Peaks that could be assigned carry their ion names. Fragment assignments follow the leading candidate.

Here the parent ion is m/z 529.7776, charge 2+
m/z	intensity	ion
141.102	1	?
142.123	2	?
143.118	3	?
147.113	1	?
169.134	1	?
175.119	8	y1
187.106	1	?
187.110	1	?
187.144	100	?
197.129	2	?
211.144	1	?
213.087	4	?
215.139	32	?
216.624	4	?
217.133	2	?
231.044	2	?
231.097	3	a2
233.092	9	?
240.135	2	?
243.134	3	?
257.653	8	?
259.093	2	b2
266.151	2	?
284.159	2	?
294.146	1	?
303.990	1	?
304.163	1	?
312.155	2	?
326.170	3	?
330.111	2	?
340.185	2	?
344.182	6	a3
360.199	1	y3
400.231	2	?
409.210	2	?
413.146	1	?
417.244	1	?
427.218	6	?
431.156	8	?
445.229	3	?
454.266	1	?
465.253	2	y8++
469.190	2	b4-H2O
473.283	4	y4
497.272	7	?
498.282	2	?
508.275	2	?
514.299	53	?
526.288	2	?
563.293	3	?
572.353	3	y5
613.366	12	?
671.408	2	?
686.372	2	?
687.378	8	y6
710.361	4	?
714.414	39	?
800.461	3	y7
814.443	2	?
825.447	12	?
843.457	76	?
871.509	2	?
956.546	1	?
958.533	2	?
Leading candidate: EEIDVLQGR (90%)
Mods: none; Elemental formula: C44H75N13O17; Theoretical neutral mass: 1057.5404 Da; Precursor mass error: +0.2 ppm; Intensity explained: 9%; Bonds covered: 7 of 8; Source protein: Fibroleukin (FGL2, Q29RY7); Neutral mass: 1057.541 Da; Order taken from the database: Q7-G8
Another precursor seems to contribute: TLETVPLER, 2+, precursor 529.30. Ions: b2 215.14, y2 304.16, y3 417.24, b4 445.23, y4 514.30, y5 613.37, y6 714.41, y7 843.46, y8 956.55

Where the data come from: Sample origin: Bos taurus. Recorded for this sample: material: testes parenchyma. The digestion used trypsin. The peptide ions were fragmented by HCD; the mass spectrometer was Q Exactive.